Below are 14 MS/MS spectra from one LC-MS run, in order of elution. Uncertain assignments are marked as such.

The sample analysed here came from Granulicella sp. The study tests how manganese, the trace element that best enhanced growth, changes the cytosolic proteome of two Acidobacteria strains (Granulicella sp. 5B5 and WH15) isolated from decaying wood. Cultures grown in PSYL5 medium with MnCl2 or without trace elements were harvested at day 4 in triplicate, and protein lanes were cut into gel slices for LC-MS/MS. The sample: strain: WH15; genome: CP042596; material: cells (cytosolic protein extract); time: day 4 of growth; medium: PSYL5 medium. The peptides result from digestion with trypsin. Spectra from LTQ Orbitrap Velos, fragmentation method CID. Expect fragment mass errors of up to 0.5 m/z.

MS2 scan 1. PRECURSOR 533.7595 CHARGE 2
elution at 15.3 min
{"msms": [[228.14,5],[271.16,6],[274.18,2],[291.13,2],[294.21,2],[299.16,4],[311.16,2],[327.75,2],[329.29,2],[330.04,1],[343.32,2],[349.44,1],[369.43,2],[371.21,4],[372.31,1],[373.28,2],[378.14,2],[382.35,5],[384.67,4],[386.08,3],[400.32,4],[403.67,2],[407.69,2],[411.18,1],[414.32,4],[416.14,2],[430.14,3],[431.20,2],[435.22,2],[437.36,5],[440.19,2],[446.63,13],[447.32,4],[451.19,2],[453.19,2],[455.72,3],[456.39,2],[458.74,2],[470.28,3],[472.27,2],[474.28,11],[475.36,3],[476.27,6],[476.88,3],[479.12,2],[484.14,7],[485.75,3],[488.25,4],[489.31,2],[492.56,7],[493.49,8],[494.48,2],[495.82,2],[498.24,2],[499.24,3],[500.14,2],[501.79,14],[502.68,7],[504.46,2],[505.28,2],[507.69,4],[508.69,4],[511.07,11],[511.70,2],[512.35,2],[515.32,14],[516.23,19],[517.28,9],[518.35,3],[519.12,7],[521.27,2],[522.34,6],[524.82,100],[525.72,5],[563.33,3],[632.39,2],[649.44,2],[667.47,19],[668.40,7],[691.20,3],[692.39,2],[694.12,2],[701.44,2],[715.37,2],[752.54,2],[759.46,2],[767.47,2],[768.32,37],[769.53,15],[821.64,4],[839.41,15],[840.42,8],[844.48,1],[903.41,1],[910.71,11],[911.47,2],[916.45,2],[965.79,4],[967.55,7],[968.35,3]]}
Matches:
  VGAATETE[+14.0157]M[+15.9949]K [85%]
  anything else [15%]
Precursor mass error: +3.0 ppm; Matched intensity: 42%; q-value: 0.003; Measured neutral mass: 1065.504 Da
Explained peaks: precursor-H2O^2 (524.82), y(6) (768.32), y(5) (667.47), y(7) (839.41), y(8) (910.71), y(7) isotope (840.42), y(9) (967.55), y(5) isotope (668.40), b(5)-H2O (382.35), b(3) (228.14), y(3) (437.36), b(5) (400.32), b(4) (299.16), y(9) isotope (968.35)

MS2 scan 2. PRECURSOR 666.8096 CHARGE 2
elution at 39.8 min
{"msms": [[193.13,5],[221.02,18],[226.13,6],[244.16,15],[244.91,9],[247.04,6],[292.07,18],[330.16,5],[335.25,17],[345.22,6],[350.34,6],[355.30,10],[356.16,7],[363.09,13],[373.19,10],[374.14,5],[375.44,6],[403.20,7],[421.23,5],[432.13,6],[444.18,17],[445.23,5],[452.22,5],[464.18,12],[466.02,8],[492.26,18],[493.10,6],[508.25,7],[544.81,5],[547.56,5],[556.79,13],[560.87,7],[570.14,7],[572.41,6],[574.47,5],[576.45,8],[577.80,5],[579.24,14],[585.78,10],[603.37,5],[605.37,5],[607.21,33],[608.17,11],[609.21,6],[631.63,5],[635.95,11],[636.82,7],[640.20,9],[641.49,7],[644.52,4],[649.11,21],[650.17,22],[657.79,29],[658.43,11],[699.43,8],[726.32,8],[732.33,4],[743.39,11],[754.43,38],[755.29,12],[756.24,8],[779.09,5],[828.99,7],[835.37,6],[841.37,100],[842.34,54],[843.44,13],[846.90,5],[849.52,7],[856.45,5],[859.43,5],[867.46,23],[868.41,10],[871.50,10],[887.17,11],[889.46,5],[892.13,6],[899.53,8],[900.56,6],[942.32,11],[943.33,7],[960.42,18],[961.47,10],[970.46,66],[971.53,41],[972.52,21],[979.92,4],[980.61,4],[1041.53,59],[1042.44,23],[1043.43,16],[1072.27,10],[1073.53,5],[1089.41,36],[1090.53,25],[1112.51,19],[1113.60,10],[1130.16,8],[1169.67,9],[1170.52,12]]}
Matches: none found
Measured neutral mass: 1331.605 Da

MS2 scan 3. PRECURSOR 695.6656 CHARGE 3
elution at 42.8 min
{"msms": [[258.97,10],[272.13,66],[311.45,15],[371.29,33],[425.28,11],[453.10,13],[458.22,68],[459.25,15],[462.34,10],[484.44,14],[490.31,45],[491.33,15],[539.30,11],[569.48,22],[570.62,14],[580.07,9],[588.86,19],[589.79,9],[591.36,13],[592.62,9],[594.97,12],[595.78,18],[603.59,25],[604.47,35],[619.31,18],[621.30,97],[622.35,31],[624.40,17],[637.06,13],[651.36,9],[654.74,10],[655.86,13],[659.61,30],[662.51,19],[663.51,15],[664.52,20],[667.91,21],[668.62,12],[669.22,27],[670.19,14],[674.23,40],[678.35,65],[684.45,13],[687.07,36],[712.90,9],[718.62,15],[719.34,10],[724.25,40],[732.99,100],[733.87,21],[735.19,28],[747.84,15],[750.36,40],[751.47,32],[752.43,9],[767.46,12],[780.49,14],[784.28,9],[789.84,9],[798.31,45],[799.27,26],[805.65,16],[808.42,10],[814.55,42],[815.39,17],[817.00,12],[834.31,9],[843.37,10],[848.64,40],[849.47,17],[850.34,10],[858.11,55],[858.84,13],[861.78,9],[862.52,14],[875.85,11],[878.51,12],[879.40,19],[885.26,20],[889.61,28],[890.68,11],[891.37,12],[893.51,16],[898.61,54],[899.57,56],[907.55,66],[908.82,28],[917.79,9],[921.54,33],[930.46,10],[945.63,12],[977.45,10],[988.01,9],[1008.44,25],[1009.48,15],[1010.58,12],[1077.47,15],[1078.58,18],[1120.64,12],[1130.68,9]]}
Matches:
  KVYVTADN[+0.9840]GQEEEYSVPR [50%]
  KVYVTADNGQ[+0.9840]EEEYSVPR [50%]
Too few site-determining ions to place the modification firmly.
Measured neutral mass: 2083.975 Da
Explained peaks for the leading candidate: b(13)^2 (732.99), y(5) (621.30), y(4) (458.22), b(16)^2 (907.55), y(2) (272.13), b(15)^2 (858.11), y(14)^2 (798.31), b(4) (490.31), b(14)^2 (814.55), y(6) (750.36), y(3) (371.29), y(5) isotope (622.35), y(8) (1008.44), y(7) (879.40), y(13)^2 (747.84), b(4) isotope (491.33), y(8) isotope (1009.48), b(10) (1077.47), y(4) isotope (459.25), b(5) (591.36), b(10)^2 (539.30), y(11)^2 (654.74)

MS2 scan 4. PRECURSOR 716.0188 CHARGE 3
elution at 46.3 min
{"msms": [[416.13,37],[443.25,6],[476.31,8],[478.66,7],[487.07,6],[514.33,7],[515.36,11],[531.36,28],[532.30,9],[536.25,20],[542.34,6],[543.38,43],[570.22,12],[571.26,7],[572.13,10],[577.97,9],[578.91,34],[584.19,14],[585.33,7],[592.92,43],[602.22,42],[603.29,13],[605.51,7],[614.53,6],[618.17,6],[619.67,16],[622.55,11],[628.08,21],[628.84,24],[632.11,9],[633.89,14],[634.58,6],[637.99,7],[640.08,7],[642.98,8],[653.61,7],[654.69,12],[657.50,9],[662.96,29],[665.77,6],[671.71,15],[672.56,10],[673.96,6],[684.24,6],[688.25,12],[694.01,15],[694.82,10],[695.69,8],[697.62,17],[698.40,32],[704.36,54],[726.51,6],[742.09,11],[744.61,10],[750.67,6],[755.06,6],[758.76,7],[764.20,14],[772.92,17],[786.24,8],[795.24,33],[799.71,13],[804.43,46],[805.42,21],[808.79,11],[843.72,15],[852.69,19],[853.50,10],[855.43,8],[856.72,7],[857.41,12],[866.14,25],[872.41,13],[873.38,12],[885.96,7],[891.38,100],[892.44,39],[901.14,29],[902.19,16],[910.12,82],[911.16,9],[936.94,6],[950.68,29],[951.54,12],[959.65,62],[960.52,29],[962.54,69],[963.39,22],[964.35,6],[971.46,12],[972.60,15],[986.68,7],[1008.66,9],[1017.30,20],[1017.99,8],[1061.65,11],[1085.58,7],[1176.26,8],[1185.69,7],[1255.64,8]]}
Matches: unassigned
Measured neutral mass: 2145.035 Da

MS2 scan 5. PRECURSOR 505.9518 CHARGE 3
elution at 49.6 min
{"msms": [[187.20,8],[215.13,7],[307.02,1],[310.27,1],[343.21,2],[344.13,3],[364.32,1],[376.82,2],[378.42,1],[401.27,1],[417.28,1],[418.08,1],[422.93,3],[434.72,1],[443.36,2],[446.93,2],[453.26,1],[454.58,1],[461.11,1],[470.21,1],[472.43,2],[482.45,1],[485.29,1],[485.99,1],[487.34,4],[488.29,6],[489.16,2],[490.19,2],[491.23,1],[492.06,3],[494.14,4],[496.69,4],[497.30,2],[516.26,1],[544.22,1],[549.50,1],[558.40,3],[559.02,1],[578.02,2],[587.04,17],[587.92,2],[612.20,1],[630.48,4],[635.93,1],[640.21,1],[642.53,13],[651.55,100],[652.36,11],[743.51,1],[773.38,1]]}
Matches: no reliable match
Measured neutral mass: 1514.834 Da

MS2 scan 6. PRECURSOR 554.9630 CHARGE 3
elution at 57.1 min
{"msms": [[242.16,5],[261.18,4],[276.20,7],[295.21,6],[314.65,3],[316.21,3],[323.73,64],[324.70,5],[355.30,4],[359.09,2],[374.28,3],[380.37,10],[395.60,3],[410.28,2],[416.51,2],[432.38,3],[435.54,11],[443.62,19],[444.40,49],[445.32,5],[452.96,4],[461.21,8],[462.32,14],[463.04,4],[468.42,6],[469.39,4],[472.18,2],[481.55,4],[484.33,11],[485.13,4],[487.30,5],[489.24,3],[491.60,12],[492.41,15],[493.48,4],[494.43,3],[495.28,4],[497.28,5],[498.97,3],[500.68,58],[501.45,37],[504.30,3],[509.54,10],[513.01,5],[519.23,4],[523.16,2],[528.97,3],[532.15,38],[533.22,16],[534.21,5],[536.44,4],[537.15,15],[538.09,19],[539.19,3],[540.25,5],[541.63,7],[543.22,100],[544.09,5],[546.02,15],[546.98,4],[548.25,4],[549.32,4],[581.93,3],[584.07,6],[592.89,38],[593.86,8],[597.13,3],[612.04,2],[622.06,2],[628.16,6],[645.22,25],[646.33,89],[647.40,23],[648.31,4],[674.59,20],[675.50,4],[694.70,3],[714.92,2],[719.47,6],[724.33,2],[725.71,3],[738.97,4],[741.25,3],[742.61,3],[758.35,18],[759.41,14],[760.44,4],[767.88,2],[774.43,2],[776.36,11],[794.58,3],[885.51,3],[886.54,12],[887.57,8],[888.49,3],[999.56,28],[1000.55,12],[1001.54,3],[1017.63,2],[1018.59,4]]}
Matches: not identified
Measured neutral mass: 1661.867 Da

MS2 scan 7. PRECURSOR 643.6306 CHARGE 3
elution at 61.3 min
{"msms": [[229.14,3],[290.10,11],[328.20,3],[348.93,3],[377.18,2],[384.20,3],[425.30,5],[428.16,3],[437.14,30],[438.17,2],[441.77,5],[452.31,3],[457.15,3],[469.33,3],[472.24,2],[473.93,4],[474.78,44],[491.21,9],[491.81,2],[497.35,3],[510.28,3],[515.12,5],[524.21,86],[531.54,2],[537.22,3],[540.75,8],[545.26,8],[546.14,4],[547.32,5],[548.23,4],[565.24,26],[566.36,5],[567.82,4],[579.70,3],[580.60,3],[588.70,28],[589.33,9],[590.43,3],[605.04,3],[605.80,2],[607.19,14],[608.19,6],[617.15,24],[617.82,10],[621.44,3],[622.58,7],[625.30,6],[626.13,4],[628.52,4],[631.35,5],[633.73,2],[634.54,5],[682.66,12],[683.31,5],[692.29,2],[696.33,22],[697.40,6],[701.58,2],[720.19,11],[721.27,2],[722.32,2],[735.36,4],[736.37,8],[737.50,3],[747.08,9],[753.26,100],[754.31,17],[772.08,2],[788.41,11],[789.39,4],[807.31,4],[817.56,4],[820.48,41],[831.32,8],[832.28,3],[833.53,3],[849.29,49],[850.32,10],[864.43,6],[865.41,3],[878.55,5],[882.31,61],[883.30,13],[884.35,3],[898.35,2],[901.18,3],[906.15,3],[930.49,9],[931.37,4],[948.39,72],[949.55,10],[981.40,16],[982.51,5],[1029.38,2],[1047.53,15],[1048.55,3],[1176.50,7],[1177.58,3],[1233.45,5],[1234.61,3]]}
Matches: none found
Measured neutral mass: 1927.870 Da

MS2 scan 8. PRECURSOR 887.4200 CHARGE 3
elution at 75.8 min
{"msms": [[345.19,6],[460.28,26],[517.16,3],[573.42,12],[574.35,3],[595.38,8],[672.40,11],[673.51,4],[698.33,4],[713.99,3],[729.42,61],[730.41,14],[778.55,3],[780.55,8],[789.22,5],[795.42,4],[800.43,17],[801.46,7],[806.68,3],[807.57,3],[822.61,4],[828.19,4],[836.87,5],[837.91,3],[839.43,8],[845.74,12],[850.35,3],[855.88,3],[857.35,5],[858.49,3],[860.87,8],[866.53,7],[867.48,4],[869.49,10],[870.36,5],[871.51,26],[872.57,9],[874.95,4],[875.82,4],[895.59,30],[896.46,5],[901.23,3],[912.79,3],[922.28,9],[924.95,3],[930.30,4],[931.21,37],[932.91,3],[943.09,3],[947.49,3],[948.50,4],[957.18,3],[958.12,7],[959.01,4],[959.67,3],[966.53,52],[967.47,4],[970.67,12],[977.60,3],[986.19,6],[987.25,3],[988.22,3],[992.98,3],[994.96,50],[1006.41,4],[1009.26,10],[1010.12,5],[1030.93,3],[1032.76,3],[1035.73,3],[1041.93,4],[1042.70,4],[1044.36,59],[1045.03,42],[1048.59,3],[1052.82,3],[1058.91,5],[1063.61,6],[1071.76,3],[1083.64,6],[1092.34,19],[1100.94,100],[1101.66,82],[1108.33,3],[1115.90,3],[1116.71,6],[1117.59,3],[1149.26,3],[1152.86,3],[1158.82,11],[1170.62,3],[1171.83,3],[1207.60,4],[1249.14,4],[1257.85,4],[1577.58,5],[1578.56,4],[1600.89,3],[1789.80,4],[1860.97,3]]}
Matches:
  EANYGYN[+0.9840]AGTGAYEDLVAAGVIDPTK [70%]
  anything else [30%]
Measured neutral mass: 2659.238 Da
Explained peaks: b(22)^2 (1100.94), y(7) (729.42), b(21)^2 (1044.36), b(19)^2 (966.53), b(20)^2 (994.96), b(18)^2 (931.21), b(17)^2 (895.59), y(4) (460.28), y(9) (871.51), y(22)^2 (1092.34), y(8) (800.43), y(7) isotope (730.41), b(16)^2 (845.74), y(10) (970.67), y(5) (573.42), b(23)^2 (1158.82), y(6) (672.40), y(9) isotope (872.57), b(18)-H2O^2 or b(18)-NH3^2 (922.28), y(8) isotope (801.46), y(3) (345.19), y(21)^2 (1063.61), y(11) (1083.64), b(15) (1577.58), b(17) (1789.80), b(15) isotope (1578.56), b(6) (698.33), y(6) isotope (673.51), y(5) isotope (574.35), y(16)-H2O (1600.89), b(12) (1170.62)

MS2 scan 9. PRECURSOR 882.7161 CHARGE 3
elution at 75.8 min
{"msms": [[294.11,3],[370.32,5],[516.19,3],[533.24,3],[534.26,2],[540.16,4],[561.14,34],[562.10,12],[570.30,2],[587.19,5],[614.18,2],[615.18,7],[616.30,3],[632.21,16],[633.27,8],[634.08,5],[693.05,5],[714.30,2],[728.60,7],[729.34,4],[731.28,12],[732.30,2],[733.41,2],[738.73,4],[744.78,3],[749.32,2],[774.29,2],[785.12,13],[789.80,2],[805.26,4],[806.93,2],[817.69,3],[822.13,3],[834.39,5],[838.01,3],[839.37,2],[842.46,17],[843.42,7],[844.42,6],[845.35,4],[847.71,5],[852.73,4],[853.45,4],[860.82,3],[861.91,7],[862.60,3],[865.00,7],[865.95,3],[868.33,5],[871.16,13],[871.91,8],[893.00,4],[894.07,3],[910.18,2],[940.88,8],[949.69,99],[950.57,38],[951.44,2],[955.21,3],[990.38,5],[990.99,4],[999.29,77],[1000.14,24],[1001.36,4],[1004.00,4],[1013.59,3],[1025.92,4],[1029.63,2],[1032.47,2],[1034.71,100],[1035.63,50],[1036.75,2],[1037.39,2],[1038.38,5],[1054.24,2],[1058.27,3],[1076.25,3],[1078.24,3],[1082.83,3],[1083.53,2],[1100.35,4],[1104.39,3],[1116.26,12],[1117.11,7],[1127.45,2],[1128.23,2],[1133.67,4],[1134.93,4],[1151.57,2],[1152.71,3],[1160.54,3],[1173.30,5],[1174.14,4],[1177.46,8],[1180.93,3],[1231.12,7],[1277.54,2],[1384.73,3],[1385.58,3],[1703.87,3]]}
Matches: no reliable match
Measured neutral mass: 2645.126 Da

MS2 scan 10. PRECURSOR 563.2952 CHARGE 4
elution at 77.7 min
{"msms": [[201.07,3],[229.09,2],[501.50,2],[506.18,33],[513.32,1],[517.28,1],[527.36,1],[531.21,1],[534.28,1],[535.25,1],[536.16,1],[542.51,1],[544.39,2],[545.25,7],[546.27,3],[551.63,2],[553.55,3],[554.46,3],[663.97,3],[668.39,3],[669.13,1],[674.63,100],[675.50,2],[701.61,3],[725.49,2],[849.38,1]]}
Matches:
  DIPNVSEHALRDLDESGIIR at M+1 [60%]
  anything else [40%]
Measured neutral mass: 2249.152 Da (M+1 peak)
Explained peaks: b(12)^2 or y(18)^3 (674.63), y(5) (545.25), y(5) isotope (546.27)

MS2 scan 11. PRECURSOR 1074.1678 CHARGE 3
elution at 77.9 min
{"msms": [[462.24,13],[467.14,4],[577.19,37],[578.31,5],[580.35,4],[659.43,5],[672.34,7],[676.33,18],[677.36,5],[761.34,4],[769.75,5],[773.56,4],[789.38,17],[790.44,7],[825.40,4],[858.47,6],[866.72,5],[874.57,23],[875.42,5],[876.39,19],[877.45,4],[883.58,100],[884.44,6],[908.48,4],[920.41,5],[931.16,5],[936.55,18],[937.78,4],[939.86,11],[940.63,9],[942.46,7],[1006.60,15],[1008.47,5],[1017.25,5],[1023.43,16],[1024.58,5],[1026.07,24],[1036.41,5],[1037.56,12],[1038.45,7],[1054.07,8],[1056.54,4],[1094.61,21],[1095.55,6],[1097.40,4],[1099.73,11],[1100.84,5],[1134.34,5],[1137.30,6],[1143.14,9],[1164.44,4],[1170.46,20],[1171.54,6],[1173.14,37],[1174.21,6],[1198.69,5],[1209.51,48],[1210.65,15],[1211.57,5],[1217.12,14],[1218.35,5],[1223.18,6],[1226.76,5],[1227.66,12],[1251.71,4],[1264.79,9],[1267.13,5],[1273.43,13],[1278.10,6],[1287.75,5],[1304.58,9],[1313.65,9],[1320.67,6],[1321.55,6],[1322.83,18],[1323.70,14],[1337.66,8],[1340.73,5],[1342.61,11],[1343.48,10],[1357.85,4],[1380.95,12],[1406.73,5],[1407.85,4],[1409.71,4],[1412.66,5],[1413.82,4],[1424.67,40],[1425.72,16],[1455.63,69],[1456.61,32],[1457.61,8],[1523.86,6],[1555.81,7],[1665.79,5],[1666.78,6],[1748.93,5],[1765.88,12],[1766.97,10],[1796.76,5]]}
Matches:
  DM[+15.9949]KEQEVFFGDIPLMSQN[+0.9840]GTFIVN[+0.9840]GTER [98%]
Precursor mass error: +2.3 ppm; Matched intensity: 74%; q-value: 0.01; Measured neutral mass: 3219.482 Da
Explained peaks: y(16)^2 (883.58), b(12) (1455.63), y(11) (1209.51), y(13) (1424.67), y(21)^2 (1173.14), y(5) (577.19), b(12) isotope (1456.61), y(19)^2 (1026.07), y(16)-H2O^2 (874.57), y(10) (1094.61), b(9) (1170.46), b(7) (876.39), b(23)^2 (1322.83), y(8) (936.55), y(6) (676.33), y(7) (789.38), b(8) (1023.43), y(13) isotope (1425.72), b(17)^2 (1006.60), y(11) isotope (1210.65), b(22)^2 (1273.43), y(4) (462.24), y(9) (1037.56), b(10) (1227.66), y(16) (1765.88), y(17)^2 (939.86), b(11) (1342.61), y(20)^2 (1099.73), b(11) isotope (1343.48), y(16) isotope (1766.97), b(23)-H2O^2 (1313.65), b(20)^2 (1143.14), y(12) (1337.66), b(16)^2 (942.46), y(14) (1555.81), y(7) isotope (790.44), y(9) isotope (1038.45), b(9) isotope (1171.54), b(27)^2 (1523.86), y(10) isotope (1095.55), b(14) isotope (1666.78), b(7)-H2O (858.47), y(5) isotope (578.31), y(6) isotope (677.36), b(15) (1796.76), b(8) isotope (1024.58), b(14) (1665.79), b(7) isotope (877.45)

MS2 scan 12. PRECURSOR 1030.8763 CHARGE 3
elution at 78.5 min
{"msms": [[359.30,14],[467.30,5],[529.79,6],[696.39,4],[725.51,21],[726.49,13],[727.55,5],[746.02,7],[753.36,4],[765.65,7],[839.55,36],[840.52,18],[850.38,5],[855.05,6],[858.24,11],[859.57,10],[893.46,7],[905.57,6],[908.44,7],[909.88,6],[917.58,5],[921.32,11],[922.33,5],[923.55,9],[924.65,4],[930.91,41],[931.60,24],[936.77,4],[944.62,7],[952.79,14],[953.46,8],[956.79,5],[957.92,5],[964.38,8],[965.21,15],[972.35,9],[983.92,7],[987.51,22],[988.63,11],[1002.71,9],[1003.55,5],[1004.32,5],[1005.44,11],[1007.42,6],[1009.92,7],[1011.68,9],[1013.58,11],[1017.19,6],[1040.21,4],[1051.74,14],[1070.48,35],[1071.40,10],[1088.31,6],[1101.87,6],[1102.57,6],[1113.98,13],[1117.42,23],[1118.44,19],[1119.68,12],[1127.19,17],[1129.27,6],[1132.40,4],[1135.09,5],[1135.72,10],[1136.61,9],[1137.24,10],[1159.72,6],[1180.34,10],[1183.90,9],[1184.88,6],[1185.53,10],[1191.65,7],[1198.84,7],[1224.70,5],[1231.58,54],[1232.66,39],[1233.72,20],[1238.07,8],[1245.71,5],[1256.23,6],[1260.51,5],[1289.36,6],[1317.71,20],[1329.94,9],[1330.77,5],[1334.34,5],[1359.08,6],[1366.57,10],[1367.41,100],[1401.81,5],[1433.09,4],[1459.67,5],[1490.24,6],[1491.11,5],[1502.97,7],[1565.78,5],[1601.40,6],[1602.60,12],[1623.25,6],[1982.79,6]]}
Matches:
  ILPE[+14.0157]EDM[+15.9949]PYLPDGTPVEIVLNPLGVPSR [20%]
  ILPEED[+14.0157]M[+15.9949]PYLPDGTPVEIVLNPLGVPSR [10%]
  ILPEE[+14.0157]DM[+15.9949]PYLPDGTPVEIVLNPLGVPSR [10%]
  anything else [60%]
Too few site-determining ions to place the modification firmly.
Measured neutral mass: 3089.607 Da
Explained peaks for the leading candidate: b(10) (1231.58), y(18)^2 (930.91), b(10) isotope (1232.66), y(8) (839.55), b(19)^2 (1070.48), y(21)^2 (1117.42), y(19)^2 (987.51), y(7) (725.51), y(8) isotope (840.52), y(9) (952.79), y(10) (1051.74), y(3) (359.30), y(7) isotope (726.49), b(21)^2 (1183.90), b(18)-H2O^2 (1011.68), b(17)^2 (964.38), b(4) (467.30)

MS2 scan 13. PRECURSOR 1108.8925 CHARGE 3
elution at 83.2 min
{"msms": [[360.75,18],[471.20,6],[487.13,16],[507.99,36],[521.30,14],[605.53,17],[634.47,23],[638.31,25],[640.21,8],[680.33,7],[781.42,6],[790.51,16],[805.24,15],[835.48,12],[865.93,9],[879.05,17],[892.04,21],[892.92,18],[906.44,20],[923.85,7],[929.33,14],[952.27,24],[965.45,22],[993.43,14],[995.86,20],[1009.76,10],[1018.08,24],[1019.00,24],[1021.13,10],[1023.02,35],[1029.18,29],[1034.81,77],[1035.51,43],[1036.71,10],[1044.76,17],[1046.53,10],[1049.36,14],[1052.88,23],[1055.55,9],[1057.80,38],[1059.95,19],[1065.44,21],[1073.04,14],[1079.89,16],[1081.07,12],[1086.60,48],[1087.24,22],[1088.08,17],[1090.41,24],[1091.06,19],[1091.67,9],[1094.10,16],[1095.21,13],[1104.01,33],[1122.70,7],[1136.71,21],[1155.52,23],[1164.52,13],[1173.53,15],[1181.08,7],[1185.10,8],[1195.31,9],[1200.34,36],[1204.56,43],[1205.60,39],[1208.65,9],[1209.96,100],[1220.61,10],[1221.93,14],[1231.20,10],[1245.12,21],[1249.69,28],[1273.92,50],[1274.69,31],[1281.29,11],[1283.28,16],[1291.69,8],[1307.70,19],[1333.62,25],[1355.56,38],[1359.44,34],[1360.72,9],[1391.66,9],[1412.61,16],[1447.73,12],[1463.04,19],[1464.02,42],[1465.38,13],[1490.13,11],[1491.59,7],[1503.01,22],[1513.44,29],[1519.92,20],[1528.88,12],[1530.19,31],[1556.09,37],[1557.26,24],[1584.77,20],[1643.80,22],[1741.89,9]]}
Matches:
  VLSVTDYGAFVELEQGIEGLVHVSEMTWSK at M+1 [90%]
Matched intensity: 21%; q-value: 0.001; Measured neutral mass: 3323.656 Da (M+1 peak)
Explained peaks: y(21)^2 (1209.96), y(23)^2 (1273.92), y(19)^2 (1086.60), b(10)-H2O (1035.51), y(24)^2 (1355.56), y(28)^2 (1556.09), y(17)^2 (965.45), y(22)^2 (1245.12), b(9) (906.44), y(25)^2 (1412.61), y(4) (521.30), b(8) (835.48), b(10)-H2O isotope (1036.71), y(6) (781.42)

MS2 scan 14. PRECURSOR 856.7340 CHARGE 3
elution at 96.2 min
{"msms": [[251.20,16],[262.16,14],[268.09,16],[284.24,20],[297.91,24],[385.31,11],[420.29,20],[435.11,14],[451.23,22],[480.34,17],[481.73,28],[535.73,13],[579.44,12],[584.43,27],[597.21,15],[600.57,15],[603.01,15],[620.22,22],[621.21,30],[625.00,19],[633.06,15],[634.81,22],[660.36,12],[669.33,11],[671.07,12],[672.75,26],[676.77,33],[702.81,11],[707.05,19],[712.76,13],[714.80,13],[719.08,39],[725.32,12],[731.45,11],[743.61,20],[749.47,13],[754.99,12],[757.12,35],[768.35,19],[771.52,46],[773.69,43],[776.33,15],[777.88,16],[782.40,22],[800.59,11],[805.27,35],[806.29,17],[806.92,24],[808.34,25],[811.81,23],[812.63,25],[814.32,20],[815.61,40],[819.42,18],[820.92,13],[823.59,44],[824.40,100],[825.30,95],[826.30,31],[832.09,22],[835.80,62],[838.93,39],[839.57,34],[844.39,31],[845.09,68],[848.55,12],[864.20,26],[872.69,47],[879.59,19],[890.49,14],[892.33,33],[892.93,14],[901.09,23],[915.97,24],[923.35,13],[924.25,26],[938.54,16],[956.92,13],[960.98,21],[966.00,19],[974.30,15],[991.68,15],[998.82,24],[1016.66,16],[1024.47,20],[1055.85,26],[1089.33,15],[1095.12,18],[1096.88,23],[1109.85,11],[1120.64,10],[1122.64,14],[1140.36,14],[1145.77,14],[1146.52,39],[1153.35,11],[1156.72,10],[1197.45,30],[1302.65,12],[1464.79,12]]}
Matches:
  FREQVTETAGFYNTVGFNDDTR at M+1 [95%]
Matched intensity: 17%; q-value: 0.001; Measured neutral mass: 2567.180 Da (M+1 peak)
Explained peaks: y(7) (824.40), b(15)^2 (872.69), b(20)^2 (1146.52), y(15)^2 (839.57), b(21)^2 (1197.45), b(16)^2 (901.09), y(5) (620.22), y(9) (1024.47), b(19)^2 (1089.33), b(8) (991.68), b(7) (890.49), y(8) (923.35), b(5) (660.36)